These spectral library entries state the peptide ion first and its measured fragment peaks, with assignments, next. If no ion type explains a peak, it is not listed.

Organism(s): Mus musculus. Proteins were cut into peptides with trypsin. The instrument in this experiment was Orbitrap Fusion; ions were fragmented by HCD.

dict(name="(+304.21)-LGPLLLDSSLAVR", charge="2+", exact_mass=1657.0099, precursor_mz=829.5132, data={175.12: (30, "y_1"), 257.16: (11, "y_2-NH3"), 305.22: (45, "whole tag"), 390.31: (33, "a_1"), 418.30: (89, "b_1"), 475.32: (31, "b_2"), 632.37: (100, "y_6"), 685.46: (22, "b_4"), 798.54: (23, "b_5"), 820.50: (12, "p-H2O 2+"), 911.64: (13, "b_6"), 973.58: (14, "y_9"), 1026.65: (17, "b_7"), 1183.71: (29, "y_11"), 1240.73: (76, "y_12"), 1384.84: (11, "b_11")})
Match confidence: 0.99

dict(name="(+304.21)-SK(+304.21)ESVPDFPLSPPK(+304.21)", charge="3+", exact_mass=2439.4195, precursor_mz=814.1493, data={157.10: (4, "int(SP-CO)"), 169.13: (10, "int(VP-CO)"), 183.15: (5, "int(PL-CO)"), 185.09: (5, "int(SP)"), 197.13: (8, "int(VP)"), 211.15: (6, "int(PL)"), 213.09: (7, "int(PD)"), 274.69: (13, "y_2 2+"), 305.22: (12, "whole tag"), 323.22: (29, "y_3 2+"), 360.16: (6, "int(PDF)"), 366.73: (6, "y_4 2+"), 451.32: (55, "y_1"), 520.82: (20, "b_4 2+"), 548.38: (38, "y_2"), 570.35: (35, "b_5 2+"), 627.41: (5, "y_3-H2O"), 645.43: (100, "y_3"), 676.39: (65, "b_7 2+"), 732.46: (36, "y_4"), 749.93: (29, "b_8 2+"), 798.45: (7, "b_9 2+"), 845.54: (5, "y_5"), 854.99: (7, "b_10 2+"), 889.51: (6, "b_11-H2O 2+"), 942.60: (14, "y_6"), 953.59: (5, "b_3"), 1022.62: (4, "b_4-H2O"), 1040.63: (13, "b_4"), 1111.70: (11, "a_5"), 1121.69: (8, "b_5-H2O"), 1139.70: (22, "b_5"), 1351.78: (12, "b_7")})
Match confidence: 0.99

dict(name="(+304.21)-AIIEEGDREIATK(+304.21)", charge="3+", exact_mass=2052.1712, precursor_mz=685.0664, data={305.22: (21, "whole tag"), 376.25: (17, "b_1"), 451.32: (100, "y_1"), 489.34: (15, "b_2"), 511.32: (17, "y_6 2+"), 552.37: (11, "y_2"), 597.35: (10, "y_8 2+"), 602.42: (14, "b_3"), 623.41: (9, "y_3"), 661.87: (14, "y_9 2+"), 731.46: (14, "b_4"), 860.50: (11, "b_5"), 1032.56: (16, "b_7")})
Match confidence: 0.99

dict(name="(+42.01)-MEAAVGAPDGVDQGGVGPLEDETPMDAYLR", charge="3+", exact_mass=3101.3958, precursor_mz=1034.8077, data={102.06: (5, "immonium E"), 104.05: (3, "immonium M"), 136.08: (3, "immonium Y"), 146.06: (6, "a_1"), 155.08: (6, "int(GP)"), 174.06: (18, "b_1"), 175.12: (10, "y_1"), 201.09: (6, "int(EA)"), 213.09: (6, "int(PD)"), 244.09: (4, "int(DQ)"), 270.11: (10, "int(PDG)"), 271.18: (6, "y_2-NH3"), 272.13: (5, "int(EAA)"), 288.21: (5, "y_2"), 303.10: (66, "b_2"), 346.14: (5, "a_3"), 356.13: (3, "b_3-H2O"), 369.18: (7, "int(PDGV)"), 374.14: (100, "b_3"), 445.18: (63, "b_4"), 451.27: (6, "y_3"), 484.20: (13, "int(PDGVD)"), 522.30: (29, "y_4"), 544.24: (18, "b_5"), 601.27: (11, "b_6"), 612.26: (6, "int(PDGVDQ)"), 637.33: (7, "y_5"), 865.42: (40, "y_7"), 966.47: (16, "y_8"), 1078.50: (4, "y_9-NH3"), 1095.51: (12, "y_9"), 1207.56: (6, "y_23-NH3 2+"), 1210.54: (16, "y_10"), 1216.06: (4, "y_23 2+"), 1321.58: (4, "y_11-H2O"), 1339.59: (9, "y_11"), 1549.72: (9, "y_13"), 1606.74: (16, "y_14")})
Match confidence: 0.99